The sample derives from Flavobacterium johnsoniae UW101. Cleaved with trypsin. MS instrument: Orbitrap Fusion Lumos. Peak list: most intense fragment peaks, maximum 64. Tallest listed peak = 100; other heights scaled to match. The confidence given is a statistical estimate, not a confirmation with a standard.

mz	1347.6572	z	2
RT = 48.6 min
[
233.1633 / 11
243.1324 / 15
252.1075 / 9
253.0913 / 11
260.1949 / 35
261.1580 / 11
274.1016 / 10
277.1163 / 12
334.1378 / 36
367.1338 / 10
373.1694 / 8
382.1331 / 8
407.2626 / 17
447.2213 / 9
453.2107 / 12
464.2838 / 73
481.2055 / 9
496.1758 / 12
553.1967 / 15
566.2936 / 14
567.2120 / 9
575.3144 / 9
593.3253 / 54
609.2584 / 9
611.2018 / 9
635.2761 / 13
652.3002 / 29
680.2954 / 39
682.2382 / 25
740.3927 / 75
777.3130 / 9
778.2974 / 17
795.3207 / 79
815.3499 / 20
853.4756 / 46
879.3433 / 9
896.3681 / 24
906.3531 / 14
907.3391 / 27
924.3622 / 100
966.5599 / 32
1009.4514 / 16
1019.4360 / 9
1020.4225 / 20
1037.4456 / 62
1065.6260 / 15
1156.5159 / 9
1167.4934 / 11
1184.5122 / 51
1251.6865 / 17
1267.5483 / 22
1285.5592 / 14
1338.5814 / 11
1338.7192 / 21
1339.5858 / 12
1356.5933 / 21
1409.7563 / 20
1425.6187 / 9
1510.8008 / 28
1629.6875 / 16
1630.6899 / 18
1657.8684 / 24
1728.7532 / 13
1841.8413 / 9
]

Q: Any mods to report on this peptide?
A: No, there is none to report.

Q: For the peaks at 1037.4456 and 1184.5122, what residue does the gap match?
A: Here the gap is 147.0666, a match for phenylalanine (F) with its residue mass of 147.0684.

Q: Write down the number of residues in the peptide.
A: Residue count: 24.

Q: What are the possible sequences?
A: IEADNHDELFTASGEVLLFEGFLK
How sure: 99%
Close rivals: none

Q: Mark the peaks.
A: int LF-CO = 233.1633 | b2 = 243.1324 | int NH = 252.1075 | int HD = 253.0913 | y2 = 260.1949 | int LF = 261.1580 | int SGE = 274.1016 | int FE = 277.1163 | int FEG = 334.1378 | int DNH = 367.1338 | int SGEV = 373.1694 | int HDE = 382.1331 | y3 = 407.2626 | int LFEG = 447.2213 | y4 = 464.2838 | int FEGF = 481.2055 | int NHDE = 496.1758 | y5-H2O = 575.3144 | y5 = 593.3253 | a6 = 652.3002 | b6 = 680.2954 | y6 = 740.3927 | b7-H2O = 777.3130 | b7-NH3 = 778.2974 | b7 = 795.3207 | b15^2 = 815.3499 | y7 = 853.4756 | a8 = 896.3681 | b8-H2O = 906.3531 | b8-NH3 = 907.3391 | b8 = 924.3622 | y8 = 966.5599 | a9 = 1009.4514 | b9-H2O = 1019.4360 | b9-NH3 = 1020.4225 | b9 = 1037.4456 | y9 = 1065.6260 | a10 = 1156.5159 | b10-NH3 = 1167.4934 | b10 = 1184.5122 | y11 = 1251.6865 | b11-H2O = 1267.5483 | b11 = 1285.5592 | b12-H2O = 1338.5814 | y12 = 1338.7192 | b12-H2O M+1 = 1339.5858 | b12 = 1356.5933 | y13 = 1409.7563 | b13-H2O = 1425.6187 | y14 = 1510.8008 | b15 = 1629.6875 | b15 M+1 = 1630.6899 | y15 = 1657.8684 | b16 = 1728.7532 | b17 = 1841.8413

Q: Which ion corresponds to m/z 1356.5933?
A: Peak at m/z 1356.5933, assigned b12: the first 12 residues (IEADNHDELFTA), charge 1+.

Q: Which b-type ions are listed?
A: b2, b6, b7, b8, b9, b10, b11, b12, b15, b16 and b17.

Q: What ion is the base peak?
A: The peak at m/z 924.3622 belongs to b8, i.e. the first 8 residues (IEADNHDE), charge 1+.